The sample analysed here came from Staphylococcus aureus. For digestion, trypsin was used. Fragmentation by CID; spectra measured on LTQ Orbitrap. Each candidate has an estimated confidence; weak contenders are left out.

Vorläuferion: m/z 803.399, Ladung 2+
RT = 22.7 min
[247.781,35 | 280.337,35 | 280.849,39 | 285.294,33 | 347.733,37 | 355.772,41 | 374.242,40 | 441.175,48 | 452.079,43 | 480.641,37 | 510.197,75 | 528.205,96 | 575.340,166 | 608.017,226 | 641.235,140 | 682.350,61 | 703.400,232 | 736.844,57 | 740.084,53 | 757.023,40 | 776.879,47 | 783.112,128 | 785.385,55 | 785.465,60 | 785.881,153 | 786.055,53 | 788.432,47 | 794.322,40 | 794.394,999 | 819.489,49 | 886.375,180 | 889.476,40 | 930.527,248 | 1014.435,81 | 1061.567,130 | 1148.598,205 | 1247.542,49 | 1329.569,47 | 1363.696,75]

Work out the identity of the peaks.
{"b4-NH3": 441.18, "b5-NH3": 528.21, "y5": 575.34, "y12^2": 682.35, "y6": 703.40, "precursor-H2O^2": 794.39, "b8-NH3": 886.38, "y8": 930.53, "b9-NH3": 1014.44, "y9": 1061.57, "y10": 1148.60, "b11": 1247.54, "b12-NH3": 1329.57, "y12": 1363.70}

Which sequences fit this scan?
QNSQSMQVQSEVLK, 99%

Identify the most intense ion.
The peak at m/z 794.394 is the ion precursor-H2O^2, which here means the whole peptide after loss of water.

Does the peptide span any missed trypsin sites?
None.